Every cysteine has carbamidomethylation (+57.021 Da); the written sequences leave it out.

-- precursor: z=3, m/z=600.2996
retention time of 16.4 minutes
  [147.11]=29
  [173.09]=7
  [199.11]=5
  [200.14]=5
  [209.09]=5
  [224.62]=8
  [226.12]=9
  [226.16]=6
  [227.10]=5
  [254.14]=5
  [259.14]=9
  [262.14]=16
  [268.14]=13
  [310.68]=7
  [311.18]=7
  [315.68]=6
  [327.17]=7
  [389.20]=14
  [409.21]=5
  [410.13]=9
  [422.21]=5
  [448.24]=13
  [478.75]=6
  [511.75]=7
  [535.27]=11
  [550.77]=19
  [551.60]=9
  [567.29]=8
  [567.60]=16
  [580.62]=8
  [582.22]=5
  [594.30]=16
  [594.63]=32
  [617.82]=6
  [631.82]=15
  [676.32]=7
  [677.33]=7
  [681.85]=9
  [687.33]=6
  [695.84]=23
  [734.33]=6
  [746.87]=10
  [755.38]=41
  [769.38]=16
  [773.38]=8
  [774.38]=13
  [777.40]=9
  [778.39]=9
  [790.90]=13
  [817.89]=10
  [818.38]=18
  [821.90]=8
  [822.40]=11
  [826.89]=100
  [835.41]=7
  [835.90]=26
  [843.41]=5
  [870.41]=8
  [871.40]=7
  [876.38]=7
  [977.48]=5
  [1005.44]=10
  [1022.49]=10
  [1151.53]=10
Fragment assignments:
| m/z | ion |
|---|---|
| 826.89 | b14^2+ |
| 594.63 | precursor-17^3+ |
| 147.11 | y1 |
| 695.84 | b12^2+ |
| 818.38 | b14-17^2+ |
| 262.14 | y2 |
| 769.38 | b13^2+ |
| 594.30 | precursor-18^3+ |
| 631.82 | b11^2+ |
| 389.20 | b7^2+ |
| 448.24 | b4 |
| 268.14 | b5^2+ |
| 535.27 | b5 |
| 822.40 | y6 |
| 1022.49 | y8 |
| 1151.53 | y9 |
| 817.89 | b14-18^2+ |
| 777.40 | b7 |
| 259.14 | b5-18^2+ |
| 773.38 | y13^2+ |
| 567.29 | b10^2+ |
| 821.90 | y14^2+ |
| 224.62 | b4^2+ |
| 311.18 | b3 |
| 676.32 | y11^2+ |
| 511.75 | y8^2+ |
| 687.33 | b12-17^2+ |
| 315.68 | b6-18^2+ |
| 409.21 | y3 |
| 977.48 | b9 |
Peptide call: RPGHSLEAEREQFDK - confident, 99%
Calculated mass: 1797.8758 Da; Error: +0.6 ppm; Cleavages seen: 13 of 14; Source protein: Huntingtin-interacting protein 1-related protein (Hip1r, Q9JKY5); Residues: 15-29; Observed mass: 1797.877 Da; Order not shown by the fragments: A8-E9

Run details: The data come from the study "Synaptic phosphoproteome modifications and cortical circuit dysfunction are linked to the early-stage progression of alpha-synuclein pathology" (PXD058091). This one is from Mus musculus. Recorded for this sample: strain: C57; material: sensorimotor cortex homogenate; treatment: alpha-synuclein preformed fibrils; time: 3 months post-injection; extract: phosphopeptide enrichment (PolyMAC). Protease used: trypsin. How were the spectra acquired? On Orbitrap Fusion Lumos, using HCD.